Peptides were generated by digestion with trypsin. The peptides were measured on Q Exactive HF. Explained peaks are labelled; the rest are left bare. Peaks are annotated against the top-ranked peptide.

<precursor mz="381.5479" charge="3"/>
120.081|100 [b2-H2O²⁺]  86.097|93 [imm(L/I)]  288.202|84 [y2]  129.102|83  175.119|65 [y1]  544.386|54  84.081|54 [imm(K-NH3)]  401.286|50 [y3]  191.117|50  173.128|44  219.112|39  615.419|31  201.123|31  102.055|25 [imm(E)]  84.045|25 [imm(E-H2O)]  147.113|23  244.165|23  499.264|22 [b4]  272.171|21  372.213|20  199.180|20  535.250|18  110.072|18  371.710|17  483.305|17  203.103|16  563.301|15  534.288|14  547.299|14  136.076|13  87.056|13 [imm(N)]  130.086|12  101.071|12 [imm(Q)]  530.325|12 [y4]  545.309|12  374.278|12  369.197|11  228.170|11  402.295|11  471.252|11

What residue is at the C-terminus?
The residue is arginine (R).

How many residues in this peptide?
The peptide is 9 residues long.

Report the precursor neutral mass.
Mass (neutral) 1141.622 Da, computed as (m/z − 1.00728) × 3.

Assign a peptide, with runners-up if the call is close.
KQQNNELLR, near certain

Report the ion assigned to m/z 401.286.
The ion y3 gives the peak at m/z 401.286; it corresponds to the last 3 residues (LLR), charge 1+.

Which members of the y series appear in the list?
y1, y2, y3 and y4.

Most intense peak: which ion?
m/z 120.081 represents b2-H2O²⁺, namely the first 2 residues (KQ), charge 2+ after loss of water.

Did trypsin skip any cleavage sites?
Number missed: 1, directly after K1.